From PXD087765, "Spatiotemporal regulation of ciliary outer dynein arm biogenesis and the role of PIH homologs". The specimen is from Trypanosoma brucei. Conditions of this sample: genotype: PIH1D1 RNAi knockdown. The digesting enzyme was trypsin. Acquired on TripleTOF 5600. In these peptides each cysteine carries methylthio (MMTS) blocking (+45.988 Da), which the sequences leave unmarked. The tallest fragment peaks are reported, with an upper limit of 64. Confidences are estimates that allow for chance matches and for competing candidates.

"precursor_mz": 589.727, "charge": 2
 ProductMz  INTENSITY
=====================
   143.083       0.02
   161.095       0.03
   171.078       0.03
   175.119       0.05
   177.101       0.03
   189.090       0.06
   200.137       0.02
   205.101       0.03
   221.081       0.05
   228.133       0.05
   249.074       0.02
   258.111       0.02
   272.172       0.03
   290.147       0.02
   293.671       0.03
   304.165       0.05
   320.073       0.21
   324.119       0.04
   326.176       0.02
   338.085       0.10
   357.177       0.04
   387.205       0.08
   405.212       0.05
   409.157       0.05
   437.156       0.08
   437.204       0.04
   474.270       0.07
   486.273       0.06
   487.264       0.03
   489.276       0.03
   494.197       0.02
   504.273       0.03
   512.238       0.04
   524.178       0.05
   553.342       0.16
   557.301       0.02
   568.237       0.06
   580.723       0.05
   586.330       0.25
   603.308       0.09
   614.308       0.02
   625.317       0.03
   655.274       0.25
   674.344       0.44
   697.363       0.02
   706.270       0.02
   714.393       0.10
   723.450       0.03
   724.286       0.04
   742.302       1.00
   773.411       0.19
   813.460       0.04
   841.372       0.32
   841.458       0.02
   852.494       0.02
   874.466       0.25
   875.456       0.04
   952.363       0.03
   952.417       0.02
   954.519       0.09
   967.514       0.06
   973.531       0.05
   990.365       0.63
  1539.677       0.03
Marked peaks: 742.302 y6, 990.365 y8, 841.372 y7, 655.274 y5, 320.073 b3-H2O, 338.085 b3, 437.156 b4, 568.237 y4, 189.090 b2, 409.157 a4, 580.723 p-H2O(2+), 524.178 b5, 221.081 internal CV-CO, 175.119 y1, 324.119 y2, 437.204 y3, 724.286 y6-H2O, 161.095 a2, 171.078 b2-H2O, 249.074 internal CV
Best hit: STCVSSMLCR, firm, 99%
Molecular formula: C43H79N13O15S5
Calculated monoisotopic mass: 1177.4422 Da
Share of listed intensity explained: 54%
Source protein: Uncharacterized protein (Tb09.160.5150, Q38EN6)
Position in protein: 64-73